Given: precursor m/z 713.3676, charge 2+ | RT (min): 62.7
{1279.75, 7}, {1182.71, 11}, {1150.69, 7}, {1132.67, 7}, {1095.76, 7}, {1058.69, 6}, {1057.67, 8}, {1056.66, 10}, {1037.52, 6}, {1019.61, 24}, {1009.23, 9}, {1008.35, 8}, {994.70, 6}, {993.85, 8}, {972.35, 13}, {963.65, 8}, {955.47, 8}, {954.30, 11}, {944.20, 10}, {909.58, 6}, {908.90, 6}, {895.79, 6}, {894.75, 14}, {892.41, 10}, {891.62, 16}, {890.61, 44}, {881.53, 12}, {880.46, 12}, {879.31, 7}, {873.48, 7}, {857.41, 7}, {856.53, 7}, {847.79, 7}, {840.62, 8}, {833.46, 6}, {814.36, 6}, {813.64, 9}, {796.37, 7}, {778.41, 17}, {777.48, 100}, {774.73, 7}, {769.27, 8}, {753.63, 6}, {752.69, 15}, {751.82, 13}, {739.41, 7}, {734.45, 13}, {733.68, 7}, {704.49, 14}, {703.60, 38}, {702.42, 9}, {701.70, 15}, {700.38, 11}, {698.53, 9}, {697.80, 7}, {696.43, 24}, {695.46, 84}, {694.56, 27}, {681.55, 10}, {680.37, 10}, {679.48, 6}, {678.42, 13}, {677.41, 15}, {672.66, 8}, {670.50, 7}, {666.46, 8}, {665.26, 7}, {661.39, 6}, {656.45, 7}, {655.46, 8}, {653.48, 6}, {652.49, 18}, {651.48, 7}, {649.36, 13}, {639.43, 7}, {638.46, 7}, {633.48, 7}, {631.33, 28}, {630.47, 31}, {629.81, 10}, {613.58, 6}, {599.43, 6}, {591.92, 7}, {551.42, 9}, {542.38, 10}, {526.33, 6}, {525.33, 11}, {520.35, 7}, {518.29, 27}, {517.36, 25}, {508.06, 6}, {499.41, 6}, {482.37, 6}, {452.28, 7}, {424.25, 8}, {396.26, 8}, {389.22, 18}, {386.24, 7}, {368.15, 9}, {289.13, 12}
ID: ENYEIFLQLEK
Confidence: confident
Elemental formula: C66H100N14O21; Calculated monoisotopic mass: 1424.7187 Da; Precursor mass error: +1.3 ppm; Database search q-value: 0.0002; Residues whose order the peaks leave open: E1-N2, E10-K11
Annotation: 517.36 y4, 630.47 y5, 777.48 y6, 890.61 y7, 1019.61 y8, 1182.71 y9, 591.92 y9(2+), 649.36 b5, 796.37 b6, 909.58 b7, 1037.52 b8, 1150.69 b9, 499.41 y4-H2O, 873.48 y7-NH3, 518.29 b4-H2O, 1132.67 b9-H2O, 881.53 a7, 389.22 b3-H2O or y3, 891.62 y7 iso1

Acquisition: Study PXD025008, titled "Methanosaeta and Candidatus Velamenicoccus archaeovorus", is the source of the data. Digest: trypsin. Run on LTQ Orbitrap Velos, fragmented with CID. Fragment tolerance: 0.5 m/z.